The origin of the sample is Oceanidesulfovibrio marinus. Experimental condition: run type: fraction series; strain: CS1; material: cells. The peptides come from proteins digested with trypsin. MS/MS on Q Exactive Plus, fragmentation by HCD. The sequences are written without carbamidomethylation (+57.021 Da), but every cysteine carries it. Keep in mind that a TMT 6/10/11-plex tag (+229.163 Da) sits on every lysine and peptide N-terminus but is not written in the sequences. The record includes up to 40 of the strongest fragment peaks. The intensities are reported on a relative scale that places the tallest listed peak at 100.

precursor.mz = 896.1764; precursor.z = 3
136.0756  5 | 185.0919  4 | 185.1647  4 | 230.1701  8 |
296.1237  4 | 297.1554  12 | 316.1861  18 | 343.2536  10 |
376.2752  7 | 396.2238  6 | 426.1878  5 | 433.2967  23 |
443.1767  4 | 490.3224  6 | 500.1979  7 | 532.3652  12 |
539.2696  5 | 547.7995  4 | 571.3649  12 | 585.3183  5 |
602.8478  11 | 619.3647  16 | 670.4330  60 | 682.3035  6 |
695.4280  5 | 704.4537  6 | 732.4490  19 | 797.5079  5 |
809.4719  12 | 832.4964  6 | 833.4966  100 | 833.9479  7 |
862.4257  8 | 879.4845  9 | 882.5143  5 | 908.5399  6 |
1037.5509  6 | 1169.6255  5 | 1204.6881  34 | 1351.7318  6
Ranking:
#1 ELVVPDTEGLSIPAQVNYVGK | firm
Calculated mass: 2685.4995 Da; Cleavages seen: 11 of 20; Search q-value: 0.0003; Measured neutral mass: 2685.507 Da; Specificity: one end was not made by the enzyme; Order taken from the database: E1-V3, P5-D6, T7-G9, L10-I12, P13-Q15
Annotated peaks: 376.2752 is y1; 433.2967 is y2; 532.3652 is y3; 695.4280 is y4; 809.4719 is y5; 908.5399 is y6; 1204.6881 is y9; 602.8478 is y9 2+; 571.3649 is b3; 670.4330 is b4; 882.5143 is b6; 1169.6255 is b9; 1351.7318 is b11-H2O; 297.1554 is int(PAQ); 396.2238 is int(PAQV); 443.1767 is int(PDTE); 500.1979 is int(PDTEG); 136.0756 is imm. Y; 230.1701 is intact tag